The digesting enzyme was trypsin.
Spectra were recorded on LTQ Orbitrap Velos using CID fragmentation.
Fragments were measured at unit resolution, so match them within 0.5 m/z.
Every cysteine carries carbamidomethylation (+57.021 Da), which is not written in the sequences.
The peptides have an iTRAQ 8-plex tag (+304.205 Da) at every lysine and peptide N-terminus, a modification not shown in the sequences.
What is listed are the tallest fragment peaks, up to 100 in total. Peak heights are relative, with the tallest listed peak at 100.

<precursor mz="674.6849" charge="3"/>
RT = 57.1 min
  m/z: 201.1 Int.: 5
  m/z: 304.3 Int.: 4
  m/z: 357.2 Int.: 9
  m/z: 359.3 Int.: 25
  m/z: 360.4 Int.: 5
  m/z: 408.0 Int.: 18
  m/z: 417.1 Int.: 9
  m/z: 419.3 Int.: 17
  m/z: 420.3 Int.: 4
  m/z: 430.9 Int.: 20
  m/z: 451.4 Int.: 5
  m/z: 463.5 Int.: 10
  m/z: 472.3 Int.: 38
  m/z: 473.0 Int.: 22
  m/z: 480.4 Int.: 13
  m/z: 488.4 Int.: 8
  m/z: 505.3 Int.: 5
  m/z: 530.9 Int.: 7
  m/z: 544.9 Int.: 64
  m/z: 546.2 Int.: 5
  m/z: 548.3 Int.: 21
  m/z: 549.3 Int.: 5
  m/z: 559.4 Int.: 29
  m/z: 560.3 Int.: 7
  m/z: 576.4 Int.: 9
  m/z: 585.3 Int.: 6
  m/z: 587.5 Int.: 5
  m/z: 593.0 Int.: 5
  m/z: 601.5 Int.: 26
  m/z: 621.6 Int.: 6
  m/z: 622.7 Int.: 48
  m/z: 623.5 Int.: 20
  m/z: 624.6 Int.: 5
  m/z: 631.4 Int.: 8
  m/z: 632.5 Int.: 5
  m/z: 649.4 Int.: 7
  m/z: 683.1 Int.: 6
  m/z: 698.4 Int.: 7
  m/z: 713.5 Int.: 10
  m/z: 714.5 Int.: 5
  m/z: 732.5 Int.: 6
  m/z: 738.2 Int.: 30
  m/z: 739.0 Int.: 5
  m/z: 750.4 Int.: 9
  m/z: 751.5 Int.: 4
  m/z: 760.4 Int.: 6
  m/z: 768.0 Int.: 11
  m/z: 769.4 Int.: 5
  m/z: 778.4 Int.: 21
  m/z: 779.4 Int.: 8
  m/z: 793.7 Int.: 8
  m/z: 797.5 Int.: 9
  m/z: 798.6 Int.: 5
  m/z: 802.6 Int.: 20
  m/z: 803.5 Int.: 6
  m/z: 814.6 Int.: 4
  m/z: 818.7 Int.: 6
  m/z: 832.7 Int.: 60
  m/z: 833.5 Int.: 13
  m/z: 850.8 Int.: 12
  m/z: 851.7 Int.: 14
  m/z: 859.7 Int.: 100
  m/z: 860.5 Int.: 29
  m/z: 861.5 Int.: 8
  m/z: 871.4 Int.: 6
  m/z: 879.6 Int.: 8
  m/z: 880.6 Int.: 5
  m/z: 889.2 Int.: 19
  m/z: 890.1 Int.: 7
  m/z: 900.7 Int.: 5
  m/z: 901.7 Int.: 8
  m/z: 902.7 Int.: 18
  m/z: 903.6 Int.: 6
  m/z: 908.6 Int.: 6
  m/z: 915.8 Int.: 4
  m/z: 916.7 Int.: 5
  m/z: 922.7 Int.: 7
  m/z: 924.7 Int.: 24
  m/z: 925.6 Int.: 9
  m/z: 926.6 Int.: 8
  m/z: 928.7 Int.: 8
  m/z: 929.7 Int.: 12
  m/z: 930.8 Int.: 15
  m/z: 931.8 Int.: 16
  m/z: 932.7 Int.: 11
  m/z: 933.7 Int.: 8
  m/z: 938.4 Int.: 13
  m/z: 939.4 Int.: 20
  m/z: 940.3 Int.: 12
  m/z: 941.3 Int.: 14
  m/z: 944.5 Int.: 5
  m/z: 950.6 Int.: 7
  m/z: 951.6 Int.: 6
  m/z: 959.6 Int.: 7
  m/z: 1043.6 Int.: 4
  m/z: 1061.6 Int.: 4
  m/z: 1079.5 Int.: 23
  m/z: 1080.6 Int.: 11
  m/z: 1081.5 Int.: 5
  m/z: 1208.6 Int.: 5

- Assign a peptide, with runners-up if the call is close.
  NETETAEERVAELAR
Probability correct: 99%

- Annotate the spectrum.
  m/z 359.3: y3
m/z 360.4: y3 13C
m/z 408.0: y7^2
m/z 419.3: b1
m/z 420.3: b1 13C
m/z 472.3: y8^2
m/z 488.4: y4
m/z 548.3: b2
m/z 549.3: b2 13C
m/z 559.4: y5
m/z 560.3: y5 13C
m/z 622.7: y11^2
m/z 631.4: b3-18
m/z 649.4: b3
m/z 732.5: b10^2
m/z 738.2: y13^2
m/z 760.4: b4-18
m/z 768.0: b11^2
m/z 778.4: b4
m/z 779.4: b4 13C
m/z 797.5: y7-17
m/z 798.6: y7-17 13C
m/z 802.6: y14^2
m/z 814.6: y7
m/z 832.7: b12^2
m/z 879.6: b5
m/z 880.6: b5 13C
m/z 889.2: b13^2
m/z 924.7: b14^2
m/z 950.6: b6
m/z 1079.5: b7
m/z 1080.6: b7 13C
m/z 1208.6: b8

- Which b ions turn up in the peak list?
  b1, b2, b3, b4, b5, b6, b7, b8, b10, b11, b12, b13 and b14.

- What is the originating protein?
  Golgin B1 (Golgb1, G3V6A8, Rattus norvegicus), residues 2666 to 2680.